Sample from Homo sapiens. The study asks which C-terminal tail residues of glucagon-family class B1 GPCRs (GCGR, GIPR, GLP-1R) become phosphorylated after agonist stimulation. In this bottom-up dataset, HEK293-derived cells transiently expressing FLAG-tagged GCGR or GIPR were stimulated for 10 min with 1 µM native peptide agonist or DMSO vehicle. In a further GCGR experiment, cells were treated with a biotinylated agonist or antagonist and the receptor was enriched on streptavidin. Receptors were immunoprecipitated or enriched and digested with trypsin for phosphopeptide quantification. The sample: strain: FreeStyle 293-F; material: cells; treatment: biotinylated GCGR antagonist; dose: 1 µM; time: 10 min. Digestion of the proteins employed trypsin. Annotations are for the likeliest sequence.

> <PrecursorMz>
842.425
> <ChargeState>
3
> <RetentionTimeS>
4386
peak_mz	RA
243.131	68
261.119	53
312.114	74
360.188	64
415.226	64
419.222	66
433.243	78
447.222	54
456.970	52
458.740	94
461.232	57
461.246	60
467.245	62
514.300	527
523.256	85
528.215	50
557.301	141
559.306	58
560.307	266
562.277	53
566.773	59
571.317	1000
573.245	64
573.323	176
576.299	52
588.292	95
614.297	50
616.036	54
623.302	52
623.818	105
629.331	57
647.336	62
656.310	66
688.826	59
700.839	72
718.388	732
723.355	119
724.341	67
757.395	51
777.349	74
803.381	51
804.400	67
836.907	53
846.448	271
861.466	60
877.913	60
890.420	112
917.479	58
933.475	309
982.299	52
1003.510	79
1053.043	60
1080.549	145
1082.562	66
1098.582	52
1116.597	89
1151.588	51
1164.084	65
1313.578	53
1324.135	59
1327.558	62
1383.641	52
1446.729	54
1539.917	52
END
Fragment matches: 571.317 is y5, 718.388 is y6, 514.300 is y4, 933.475 is y8, 846.448 is y7, 560.307 is b5, 1080.549 is y9, 890.420 is b8, 1116.597 is b10, 1003.510 is b9, 433.243 is a4, 467.245 is y8++, 647.336 is b6, 461.246 is b4, 629.331 is b6-H2O, 447.222 is internal-SPYV, 576.299 is y10++, 1098.582 is b10-H2O, 1151.588 is y10
Putative peptide: LSPYVSNELLEEAFSQFGPIER (confidence 99%)
Monoisotopic mass: 2524.2486 Da
Bond coverage: 13 of 21
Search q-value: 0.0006
Protein: Splicing factor, proline- and glutamine-rich (SFPQ, P23246)
Position in protein: 378-399
Organism: Homo sapiens
Neutral mass: 2524.253 Da
Termini: one end was not made by the enzyme
Stretches of unproven order: L1-Y4, N7-E8, P19-R22